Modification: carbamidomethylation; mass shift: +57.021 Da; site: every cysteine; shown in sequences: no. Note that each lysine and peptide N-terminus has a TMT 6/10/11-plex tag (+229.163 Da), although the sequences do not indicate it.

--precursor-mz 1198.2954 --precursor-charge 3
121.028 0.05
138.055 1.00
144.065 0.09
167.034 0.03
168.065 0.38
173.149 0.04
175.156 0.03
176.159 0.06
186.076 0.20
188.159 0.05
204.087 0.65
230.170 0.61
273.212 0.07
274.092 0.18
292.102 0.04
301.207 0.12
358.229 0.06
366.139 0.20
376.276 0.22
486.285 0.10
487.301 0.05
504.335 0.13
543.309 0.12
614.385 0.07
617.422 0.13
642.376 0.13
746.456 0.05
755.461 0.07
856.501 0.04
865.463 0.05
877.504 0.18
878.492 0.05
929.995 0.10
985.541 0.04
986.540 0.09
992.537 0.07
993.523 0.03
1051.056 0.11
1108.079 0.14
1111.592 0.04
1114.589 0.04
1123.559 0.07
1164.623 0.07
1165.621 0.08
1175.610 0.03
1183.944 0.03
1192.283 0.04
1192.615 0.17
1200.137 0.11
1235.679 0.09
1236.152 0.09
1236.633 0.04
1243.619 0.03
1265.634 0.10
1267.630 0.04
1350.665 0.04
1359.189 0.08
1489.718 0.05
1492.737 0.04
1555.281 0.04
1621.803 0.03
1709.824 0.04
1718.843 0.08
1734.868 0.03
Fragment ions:
376.28	y1 +K
504.34	y2 +Q
617.42	y3 +L
746.46	y4 +E
877.50	y5 +M
992.54	y6 +D
1123.56	y7 +M
1265.63	y9 +AA
1621.80	y12 +ENL
1734.87	y13 +L
1175.61	y16++ +EKE
301.21	b1 +A
358.23	b2 +G
486.29	b3 +Q
543.31	b4 +G
642.38	b5 +V
755.46	b6 +L
856.50	b7 +T
985.54	b8 +E
1114.59	b9 +E
1243.62	b10 +E
865.46	b12++ +EK
930.00	b13++ +E
986.54	b14++ +L
1051.06	b15++ +E
1108.08	b16++ +N
1164.62	b17++ +L
1200.14	b18++ +A
1235.68	b19++ +A
487.30	y2-NH3
273.21	a1
614.39	a5
1192.28	precursor-H2O+++
1192.62	precursor-NH3+++
230.17	intact tag
Likeliest peptide: AGQGVLTEEEEKELENLAAMDMELQK - 99%
Elemental formula: C145[13C]12H261N34[15N]3O53S2
Precursor error: +0.6 ppm
Matched intensity: 49%
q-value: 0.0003

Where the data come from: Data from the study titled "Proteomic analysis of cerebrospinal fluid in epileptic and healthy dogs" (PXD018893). The sample analysed here came from Canis lupus familiaris. Recorded for this sample: material: cerebrospinal fluid. Proteins were subjected to digestion with trypsin. Spectra were acquired on Q Exactive Plus.